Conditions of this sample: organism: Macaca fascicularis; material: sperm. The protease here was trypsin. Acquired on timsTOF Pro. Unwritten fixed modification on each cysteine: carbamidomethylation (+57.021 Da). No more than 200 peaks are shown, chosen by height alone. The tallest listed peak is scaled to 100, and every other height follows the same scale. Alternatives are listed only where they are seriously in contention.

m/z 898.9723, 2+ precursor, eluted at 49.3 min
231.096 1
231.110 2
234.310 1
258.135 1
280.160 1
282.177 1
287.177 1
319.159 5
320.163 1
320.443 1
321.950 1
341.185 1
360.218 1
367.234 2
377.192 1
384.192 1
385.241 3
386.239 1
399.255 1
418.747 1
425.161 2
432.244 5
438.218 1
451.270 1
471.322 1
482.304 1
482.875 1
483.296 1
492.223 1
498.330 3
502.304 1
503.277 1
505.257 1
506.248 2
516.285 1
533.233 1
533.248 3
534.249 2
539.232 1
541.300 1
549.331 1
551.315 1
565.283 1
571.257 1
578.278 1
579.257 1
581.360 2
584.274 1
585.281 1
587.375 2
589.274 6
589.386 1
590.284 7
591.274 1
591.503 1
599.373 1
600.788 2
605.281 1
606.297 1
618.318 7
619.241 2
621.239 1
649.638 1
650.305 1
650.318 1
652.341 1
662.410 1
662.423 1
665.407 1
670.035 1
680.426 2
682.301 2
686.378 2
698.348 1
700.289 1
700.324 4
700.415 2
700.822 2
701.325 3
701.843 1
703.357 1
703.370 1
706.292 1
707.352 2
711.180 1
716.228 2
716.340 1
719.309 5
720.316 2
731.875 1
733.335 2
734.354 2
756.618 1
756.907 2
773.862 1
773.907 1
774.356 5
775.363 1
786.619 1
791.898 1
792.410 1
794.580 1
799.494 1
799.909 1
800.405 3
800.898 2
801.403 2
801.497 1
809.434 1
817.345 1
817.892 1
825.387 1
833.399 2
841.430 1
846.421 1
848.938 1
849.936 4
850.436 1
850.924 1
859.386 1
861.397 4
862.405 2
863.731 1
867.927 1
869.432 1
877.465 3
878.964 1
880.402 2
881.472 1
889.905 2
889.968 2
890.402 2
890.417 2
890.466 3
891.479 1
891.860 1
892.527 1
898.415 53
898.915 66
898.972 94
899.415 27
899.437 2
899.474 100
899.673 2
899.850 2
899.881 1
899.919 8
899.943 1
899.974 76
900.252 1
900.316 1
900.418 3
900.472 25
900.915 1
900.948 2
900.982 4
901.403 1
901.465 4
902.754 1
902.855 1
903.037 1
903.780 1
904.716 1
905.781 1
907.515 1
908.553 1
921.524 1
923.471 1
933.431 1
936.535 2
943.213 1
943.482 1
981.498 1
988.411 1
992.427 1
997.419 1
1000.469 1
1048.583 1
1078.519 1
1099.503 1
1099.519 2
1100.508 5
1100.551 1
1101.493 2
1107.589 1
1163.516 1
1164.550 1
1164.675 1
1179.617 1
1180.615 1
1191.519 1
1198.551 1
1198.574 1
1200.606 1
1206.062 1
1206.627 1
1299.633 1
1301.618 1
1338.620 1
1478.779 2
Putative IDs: unassigned
Neutral mass: 1795.930 Da